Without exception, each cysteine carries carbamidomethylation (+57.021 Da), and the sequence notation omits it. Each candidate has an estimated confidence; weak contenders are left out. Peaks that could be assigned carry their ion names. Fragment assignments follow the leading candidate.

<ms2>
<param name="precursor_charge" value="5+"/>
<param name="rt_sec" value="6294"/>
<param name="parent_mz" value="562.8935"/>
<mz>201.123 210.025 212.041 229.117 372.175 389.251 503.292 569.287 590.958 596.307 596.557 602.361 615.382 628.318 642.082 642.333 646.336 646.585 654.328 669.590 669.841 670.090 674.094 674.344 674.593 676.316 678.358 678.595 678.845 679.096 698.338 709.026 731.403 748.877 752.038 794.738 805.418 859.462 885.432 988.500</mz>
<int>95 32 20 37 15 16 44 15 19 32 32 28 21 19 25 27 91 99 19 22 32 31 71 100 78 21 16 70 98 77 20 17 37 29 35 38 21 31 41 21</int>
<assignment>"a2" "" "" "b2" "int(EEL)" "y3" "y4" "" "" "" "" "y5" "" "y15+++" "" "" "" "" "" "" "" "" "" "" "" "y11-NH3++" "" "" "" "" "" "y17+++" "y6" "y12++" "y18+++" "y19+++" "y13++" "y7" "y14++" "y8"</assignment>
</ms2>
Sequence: VESLKEELICLKQN(+0.98)HEQEVNTLR - 40% or VESLKEELLCLKQN(+0.98)HEQEVNTLR - 40% or VESLKEELICLKQ(+0.98)NHEQEVNTLR - 15%
Precursor neutral mass: 2809.431 Da

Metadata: The study's record names Homo sapiens and Mus musculus. The protease here was trypsin. The mass spectrometer used for acquisition was Q Exactive.